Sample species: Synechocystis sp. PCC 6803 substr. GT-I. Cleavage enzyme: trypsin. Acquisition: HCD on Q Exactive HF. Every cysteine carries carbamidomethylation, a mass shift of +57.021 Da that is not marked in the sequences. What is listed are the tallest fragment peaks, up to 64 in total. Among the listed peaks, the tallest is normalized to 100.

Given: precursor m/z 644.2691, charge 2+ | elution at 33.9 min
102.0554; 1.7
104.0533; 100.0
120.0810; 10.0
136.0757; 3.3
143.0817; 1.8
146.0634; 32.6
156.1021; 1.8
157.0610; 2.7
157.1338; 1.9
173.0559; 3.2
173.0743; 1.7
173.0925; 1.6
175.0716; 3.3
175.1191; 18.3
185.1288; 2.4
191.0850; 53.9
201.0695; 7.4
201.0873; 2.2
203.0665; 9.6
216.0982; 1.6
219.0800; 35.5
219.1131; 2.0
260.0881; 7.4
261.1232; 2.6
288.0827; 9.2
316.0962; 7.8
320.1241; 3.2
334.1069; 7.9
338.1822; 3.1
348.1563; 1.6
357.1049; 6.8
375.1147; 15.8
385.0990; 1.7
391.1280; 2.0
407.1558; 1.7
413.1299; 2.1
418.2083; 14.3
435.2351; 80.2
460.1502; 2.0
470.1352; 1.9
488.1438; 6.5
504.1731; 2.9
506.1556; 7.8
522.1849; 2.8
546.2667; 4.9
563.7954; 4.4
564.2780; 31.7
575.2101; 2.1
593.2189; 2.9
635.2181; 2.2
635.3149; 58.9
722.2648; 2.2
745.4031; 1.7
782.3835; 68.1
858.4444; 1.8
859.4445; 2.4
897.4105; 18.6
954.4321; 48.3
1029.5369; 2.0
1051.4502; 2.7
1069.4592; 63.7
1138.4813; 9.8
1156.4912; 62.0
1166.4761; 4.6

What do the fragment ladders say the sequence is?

The precursor's neutral mass is 1286.524 Da, given m/z 644.2691 and charge 2+.

y ladder from the C-terminus, baseline water + proton = 19.018:
y1 175.1191: +156.1013 = R
y2 338.1822: +163.0631 = Y
y3 435.2351: +97.0529 = P
y4 564.2780: +129.0429 = E
y5 635.3149: +71.0369 = A
y6 782.3835: +147.0686 = F
y7 897.4105: +115.0270 = D
y8 954.4321: +57.0216 = G
y9 1069.4592: +115.0271 = D
y10 1156.4912: +87.0320 = S
Last y ion to MH+: 131.04 = M

In the b series, reading runs from the N-terminus and begins at a proton (1.007):
b2 219.0800: +218.0727 = a gap that fits A + M(+15.99), or M + S (order open)
b3 334.1069: +115.0269 = D
b4 391.1280: +57.0211 = G
b5 506.1556: +115.0276 = D

Matched peptide: MSDGDFAEPYR. Calculated mass: 1286.524 Da.

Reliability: 0.99
Peak identities: 102.0554: imm(E), 104.0533: imm(M), 120.0810: imm(F), 136.0757: imm(Y), 173.0559: int DG, 173.0925: int AE-CO, 175.0716: int SD-CO, 175.1191: y1, 191.0850: a2, 201.0695: b2-H2O, 201.0873: int AE, 203.0665: int SD, 219.0800: b2, 219.1131: int FA, 260.0881: int SDG, 261.1232: int PY, 288.0827: int DGD, 316.0962: b3-H2O, 320.1241: int GDF, 334.1069: b3, 338.1822: y2, 348.1563: int FAE, 375.1147: int SDGD, 391.1280: b4, 418.2083: y3-NH3, 435.2351: y3, 488.1438: b5-H2O, 506.1556: b5, 546.2667: y4-H2O, 564.2780: y4, 635.2181: b6-H2O, 635.3149: y5, 782.3835: y6, 897.4105: y7, 954.4321: y8, 1051.4502: y9-H2O, 1069.4592: y9, 1138.4813: y10-H2O, 1156.4912: y10